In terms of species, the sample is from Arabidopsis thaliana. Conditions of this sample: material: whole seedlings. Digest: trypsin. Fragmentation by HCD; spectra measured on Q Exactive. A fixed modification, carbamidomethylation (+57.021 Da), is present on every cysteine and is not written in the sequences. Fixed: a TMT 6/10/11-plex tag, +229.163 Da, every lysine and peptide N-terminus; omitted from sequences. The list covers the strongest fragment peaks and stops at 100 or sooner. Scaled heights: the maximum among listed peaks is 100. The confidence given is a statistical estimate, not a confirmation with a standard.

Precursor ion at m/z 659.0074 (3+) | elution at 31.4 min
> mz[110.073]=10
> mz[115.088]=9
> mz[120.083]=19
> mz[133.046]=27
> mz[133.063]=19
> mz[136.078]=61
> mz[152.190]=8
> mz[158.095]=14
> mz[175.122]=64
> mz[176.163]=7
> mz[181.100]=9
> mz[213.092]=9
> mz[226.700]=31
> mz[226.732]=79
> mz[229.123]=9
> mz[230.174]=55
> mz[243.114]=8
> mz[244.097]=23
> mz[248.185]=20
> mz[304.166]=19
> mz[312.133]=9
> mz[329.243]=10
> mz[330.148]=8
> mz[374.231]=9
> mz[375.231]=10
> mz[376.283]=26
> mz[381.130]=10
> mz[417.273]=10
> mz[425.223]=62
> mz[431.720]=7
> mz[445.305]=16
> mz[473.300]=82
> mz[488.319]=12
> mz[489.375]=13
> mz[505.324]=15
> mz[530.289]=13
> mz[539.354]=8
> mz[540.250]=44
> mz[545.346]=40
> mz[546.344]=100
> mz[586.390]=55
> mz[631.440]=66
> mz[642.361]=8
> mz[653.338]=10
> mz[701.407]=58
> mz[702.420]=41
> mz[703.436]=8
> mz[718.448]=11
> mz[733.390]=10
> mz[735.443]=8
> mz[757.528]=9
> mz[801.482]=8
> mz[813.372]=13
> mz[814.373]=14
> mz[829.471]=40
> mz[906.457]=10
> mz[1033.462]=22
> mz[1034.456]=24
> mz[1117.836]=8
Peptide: GSVIDQLGYCIN[Deamidated]SYR
P(correct): 99%
Runners-up: none
Precursor error: +14.4 ppm; Share of listed intensity explained: 51%; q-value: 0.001; Measured neutral mass: 1974.000 Da; Order taken from the database: G1-S2, G8-Y9, S13-Y14
Labelled peaks: 133.046 (immonium C(cam)), 136.078 (immonium Y), 158.095 (y1-NH3), 175.122 (y1), 230.174 (whole tag), 374.231 (b2), 381.130 (int GYC), 425.223 (y3), 445.305 (a3), 473.300 (b3), 540.250 (y4), 586.390 (b4), 653.338 (y5), 701.407 (b5), 702.420 (b5 13C), 703.436 (b5 13C2), 801.482 (a6), 813.372 (y6), 829.471 (b6), 1033.462 (y8), 1034.456 (y8 13C)